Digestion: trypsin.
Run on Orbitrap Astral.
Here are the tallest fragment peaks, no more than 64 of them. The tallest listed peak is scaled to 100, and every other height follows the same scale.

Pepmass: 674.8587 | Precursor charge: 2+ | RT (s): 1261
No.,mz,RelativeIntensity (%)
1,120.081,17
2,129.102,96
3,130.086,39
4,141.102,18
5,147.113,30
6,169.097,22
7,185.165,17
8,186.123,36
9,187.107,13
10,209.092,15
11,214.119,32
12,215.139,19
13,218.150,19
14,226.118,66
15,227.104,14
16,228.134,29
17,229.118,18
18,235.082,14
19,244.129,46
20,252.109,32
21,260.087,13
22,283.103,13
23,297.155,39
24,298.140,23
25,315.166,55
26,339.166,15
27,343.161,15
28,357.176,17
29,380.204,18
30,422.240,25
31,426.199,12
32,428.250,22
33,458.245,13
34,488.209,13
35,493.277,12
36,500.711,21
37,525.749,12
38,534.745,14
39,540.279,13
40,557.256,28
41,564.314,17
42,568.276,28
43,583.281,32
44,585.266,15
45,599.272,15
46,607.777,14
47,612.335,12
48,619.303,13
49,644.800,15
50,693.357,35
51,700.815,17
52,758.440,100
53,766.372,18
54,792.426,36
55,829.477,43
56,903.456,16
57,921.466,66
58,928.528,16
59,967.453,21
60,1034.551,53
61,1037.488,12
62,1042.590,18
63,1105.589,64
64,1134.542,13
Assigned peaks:
147.113 y1 +K
218.150 y2 +A
422.240 y4 +GF
493.277 y5 +A
564.314 y6 +A
693.357 y7 +E
792.426 y8 +V
921.466 y9 +E
1034.551 y10 +L
1105.589 y11 +A
244.129 b2 +DK
315.166 b3 +A
428.250 b4 +L
129.102 y1-H2O
130.086 y1-NH3
903.456 y9-H2O
226.118 b2-H2O
227.104 b2-NH3
297.155 b3-H2O
298.140 b3-NH3
229.118 internal EV
120.081 imm(F)
Best hit: DKALEVEAAGFAK
Confidence: 50%
Close rivals: DKAIEVEAAGFAK, 50%
Measured neutral mass: 1347.703 Da